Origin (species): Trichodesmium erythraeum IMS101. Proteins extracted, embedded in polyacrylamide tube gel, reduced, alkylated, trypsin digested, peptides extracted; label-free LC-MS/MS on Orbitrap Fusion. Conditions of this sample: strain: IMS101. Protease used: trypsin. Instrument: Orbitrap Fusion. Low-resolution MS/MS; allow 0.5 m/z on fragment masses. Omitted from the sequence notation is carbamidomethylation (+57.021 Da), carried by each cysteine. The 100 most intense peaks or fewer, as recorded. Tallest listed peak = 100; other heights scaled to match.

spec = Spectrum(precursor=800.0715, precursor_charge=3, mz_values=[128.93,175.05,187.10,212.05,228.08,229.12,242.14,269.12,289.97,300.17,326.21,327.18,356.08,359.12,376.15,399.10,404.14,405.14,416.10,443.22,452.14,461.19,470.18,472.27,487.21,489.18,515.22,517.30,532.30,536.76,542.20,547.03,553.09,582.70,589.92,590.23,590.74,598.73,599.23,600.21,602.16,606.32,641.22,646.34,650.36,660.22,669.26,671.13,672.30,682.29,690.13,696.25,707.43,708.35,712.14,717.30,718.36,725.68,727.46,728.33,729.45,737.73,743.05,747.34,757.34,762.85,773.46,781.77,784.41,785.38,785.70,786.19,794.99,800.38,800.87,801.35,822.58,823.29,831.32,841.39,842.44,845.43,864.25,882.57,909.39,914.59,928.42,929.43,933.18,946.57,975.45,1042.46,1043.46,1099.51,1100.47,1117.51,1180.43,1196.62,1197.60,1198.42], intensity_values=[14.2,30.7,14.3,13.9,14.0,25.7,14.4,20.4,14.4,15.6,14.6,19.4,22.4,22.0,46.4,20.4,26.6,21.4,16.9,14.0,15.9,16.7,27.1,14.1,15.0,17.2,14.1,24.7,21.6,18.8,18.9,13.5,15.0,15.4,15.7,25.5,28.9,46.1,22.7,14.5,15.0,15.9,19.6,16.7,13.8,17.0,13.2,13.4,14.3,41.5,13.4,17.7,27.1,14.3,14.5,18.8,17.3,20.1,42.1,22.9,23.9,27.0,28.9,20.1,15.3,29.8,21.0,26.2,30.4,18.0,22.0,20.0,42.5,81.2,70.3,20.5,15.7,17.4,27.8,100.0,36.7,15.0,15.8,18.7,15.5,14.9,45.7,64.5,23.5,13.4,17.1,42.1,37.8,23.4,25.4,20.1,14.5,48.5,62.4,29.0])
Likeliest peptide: LDFIQTDAAINPGNSGGPLLNDR (confidence 0.99)
Modified residues: none
Formula: C103H164N30O36
Precursor error: +0.1 ppm
Matched intensity: 28%
Species: Trichodesmium erythraeum
Measured neutral mass: 2397.193 Da
Order not shown by the fragments: L1-D2, Q5-A9, I10-N11, P18-L19
Ions assigned: 175.05 [y1]; 289.97 [y2]; 404.14 [y3]; 517.30 [y4]; 727.46 [y6]; 784.41 [y7]; 841.39 [y8]; 928.42 [y9]; 1042.46 [y10]; 1099.51 [y11]; 1196.62 [y12]; 598.73 [y12^2]; 229.12 [b2]; 376.15 [b3]; 489.18 [b4]; 975.45 [b9]; 650.36 [b12^2]; 461.19 [a4]; 728.33 [y6+i]; 785.38 [y7+i]; 842.44 [y8+i]